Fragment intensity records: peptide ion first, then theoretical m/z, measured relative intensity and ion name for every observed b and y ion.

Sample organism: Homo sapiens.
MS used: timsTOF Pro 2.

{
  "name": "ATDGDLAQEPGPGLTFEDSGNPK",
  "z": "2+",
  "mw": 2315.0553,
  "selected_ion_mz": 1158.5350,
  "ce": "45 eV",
  "msms": {"460.167": [21, "b(5)"], "573.251": [56, "b(6)"], "644.289": [79, "b(7)"], "772.347": [77, "b(8)"], "893.400": [54, "y(8)"], "901.390": [100, "b(9)"], "1261.606": [21, "y(12)"]}
}

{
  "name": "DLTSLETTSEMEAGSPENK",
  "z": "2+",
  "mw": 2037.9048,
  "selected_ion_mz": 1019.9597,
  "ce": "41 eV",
  "msms": {"229.118": [59, "b(2)"], "330.166": [56, "b(3)"], "390.198": [32, "y(3)"], "417.198": [40, "b(4)"], "487.251": [58, "y(4)"], "530.282": [59, "b(5)"], "574.283": [59, "y(5)"], "631.305": [100, "y(6)"], "659.325": [55, "b(6)"], "702.342": [88, "y(7)"], "760.372": [12, "b(7)"], "831.384": [58, "y(8)"], "861.420": [66, "b(8)"], "962.425": [27, "y(9)"], "1077.495": [30, "b(10)"], "1091.467": [36, "y(10)"], "1178.499": [40, "y(11)"], "1208.535": [25, "b(11)"]}
}

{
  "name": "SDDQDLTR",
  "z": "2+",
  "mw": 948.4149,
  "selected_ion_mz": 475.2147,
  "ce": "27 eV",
  "msms": {"203.066": [23, "b(2)"], "276.167": [38, "y(2)"], "318.093": [35, "b(3)"], "389.251": [42, "y(3)"], "446.152": [9, "b(4)"], "504.278": [100, "y(4)"], "561.179": [11, "b(5)"], "632.336": [74, "y(5)"], "747.363": [89, "y(6)"], "862.390": [36, "y(7)"]}
}

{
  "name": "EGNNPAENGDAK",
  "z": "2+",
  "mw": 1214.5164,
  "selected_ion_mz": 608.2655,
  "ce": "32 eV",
  "msms": {"301.114": [68, "b(3)"], "390.198": [52, "y(4)"], "415.157": [45, "b(4)"], "504.241": [100, "y(5)"], "512.210": [54, "b(5)"], "633.284": [55, "y(6)"], "704.321": [80, "y(7)"], "712.290": [13, "b(7)"], "801.374": [54, "y(8)"], "915.417": [62, "y(9)"]}
}

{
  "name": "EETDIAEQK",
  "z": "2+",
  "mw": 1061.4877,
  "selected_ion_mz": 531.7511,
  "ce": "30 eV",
  "msms": {"404.214": [17, "y(3)"], "475.251": [87, "y(4)"], "588.335": [76, "y(5)"], "703.362": [64, "y(6)"], "804.410": [100, "y(7)"]}
}

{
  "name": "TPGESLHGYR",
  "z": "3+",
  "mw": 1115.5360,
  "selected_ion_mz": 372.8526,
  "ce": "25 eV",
  "msms": {"266.635": [28, "y(4) 2+"], "323.177": [28, "y(5) 2+"], "338.182": [18, "y(2)"], "366.693": [33, "y(6) 2+"], "395.204": [100, "y(3)"], "431.214": [15, "y(7) 2+"], "459.725": [25, "y(8) 2+"], "508.251": [25, "y(9) 2+"], "532.263": [53, "y(4)"], "645.347": [30, "y(5)"], "732.379": [30, "y(6)"], "918.443": [16, "y(8)"]}
}

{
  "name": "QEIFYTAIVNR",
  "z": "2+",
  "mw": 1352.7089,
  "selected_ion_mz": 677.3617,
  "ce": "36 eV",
  "msms": {"258.108": [51, "b(2)"], "289.162": [15, "y(2)"], "371.193": [56, "b(3)"], "388.230": [37, "y(3)"], "501.314": [30, "y(4)"], "518.261": [24, "b(4)"], "572.352": [64, "y(5)"], "673.399": [100, "y(6)"], "681.324": [16, "b(5)"], "782.372": [5, "b(6)"], "836.462": [38, "y(7)"], "966.493": [6, "b(8)"], "983.531": [29, "y(8)"], "1096.615": [29, "y(9)"]}
}

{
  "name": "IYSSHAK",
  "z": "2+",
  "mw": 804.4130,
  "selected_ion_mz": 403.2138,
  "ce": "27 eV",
  "msms": {"218.150": [12, "y(2)"], "277.155": [51, "b(2)"], "355.209": [61, "y(3)"], "364.187": [53, "b(3)"], "442.241": [50, "y(4)"], "529.273": [100, "y(5)"], "692.336": [81, "y(6)"]}
}